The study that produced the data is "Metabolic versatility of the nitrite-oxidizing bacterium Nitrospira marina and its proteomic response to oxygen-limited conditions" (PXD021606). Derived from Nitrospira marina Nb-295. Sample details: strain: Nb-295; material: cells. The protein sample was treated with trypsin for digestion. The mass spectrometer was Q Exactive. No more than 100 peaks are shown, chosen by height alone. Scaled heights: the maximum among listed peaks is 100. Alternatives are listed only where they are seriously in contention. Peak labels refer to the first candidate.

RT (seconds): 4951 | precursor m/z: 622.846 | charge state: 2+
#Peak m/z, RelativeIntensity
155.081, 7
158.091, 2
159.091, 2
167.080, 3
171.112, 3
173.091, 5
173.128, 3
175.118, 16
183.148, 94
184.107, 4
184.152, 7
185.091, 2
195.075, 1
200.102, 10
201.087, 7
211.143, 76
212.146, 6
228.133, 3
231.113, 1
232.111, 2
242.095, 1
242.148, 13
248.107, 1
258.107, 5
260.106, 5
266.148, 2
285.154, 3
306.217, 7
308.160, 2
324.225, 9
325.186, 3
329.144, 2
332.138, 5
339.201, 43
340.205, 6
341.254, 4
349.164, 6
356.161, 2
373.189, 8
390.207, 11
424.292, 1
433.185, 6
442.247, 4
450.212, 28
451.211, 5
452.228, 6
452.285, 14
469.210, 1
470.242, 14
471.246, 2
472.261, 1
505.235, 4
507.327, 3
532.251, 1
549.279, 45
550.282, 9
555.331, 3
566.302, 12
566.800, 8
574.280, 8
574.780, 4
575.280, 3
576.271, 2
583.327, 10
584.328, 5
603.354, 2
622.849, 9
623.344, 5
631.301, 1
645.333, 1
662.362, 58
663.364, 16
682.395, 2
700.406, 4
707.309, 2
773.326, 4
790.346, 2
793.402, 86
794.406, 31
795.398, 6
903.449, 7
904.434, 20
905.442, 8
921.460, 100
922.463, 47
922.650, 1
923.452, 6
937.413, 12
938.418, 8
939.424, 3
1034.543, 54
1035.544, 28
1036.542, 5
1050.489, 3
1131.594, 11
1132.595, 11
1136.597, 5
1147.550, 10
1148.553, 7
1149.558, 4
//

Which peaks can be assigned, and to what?
158.091  y1-NH3
175.118  y1
183.148  a2
184.152  a2 isotope
211.143  b2
212.146  b2 isotope
232.111  internal QM-CO
242.148  internal IQ
260.106  internal QM
306.217  b3-H2O
324.225  b3
332.138  y2-NH3
339.201  internal PIQ
340.205  internal PIQ isotope
349.164  y2
373.189  internal IQM
424.292  a4
433.185  y3-NH3
450.212  y3
451.211  y3 isotope
452.228  y7-H2O^2+
452.285  b4
470.242  internal PIQM
471.246  internal PIQM isotope
472.261  internal QMIV
532.251  y4-NH3
549.279  y4
550.282  y4 isotope
555.331  a5
566.302  y9^2+
566.800  y9^2+ isotope
583.327  b5
584.328  b5 isotope
645.333  y5-NH3
662.362  y5
663.364  y5 isotope
682.395  internal PIQMIV
793.402  y6
794.406  y6 isotope
903.449  y7-H2O
904.434  y7-NH3
905.442  y7-NH3 isotope
921.460  y7
922.463  y7 isotope
1034.543  y8
1035.544  y8 isotope
1036.542  y8 2nd isotope
1131.594  y9
1132.595  y9 isotope

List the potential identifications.
LPIQMIVTC[Propionamide]R
Confidence: probable, 90%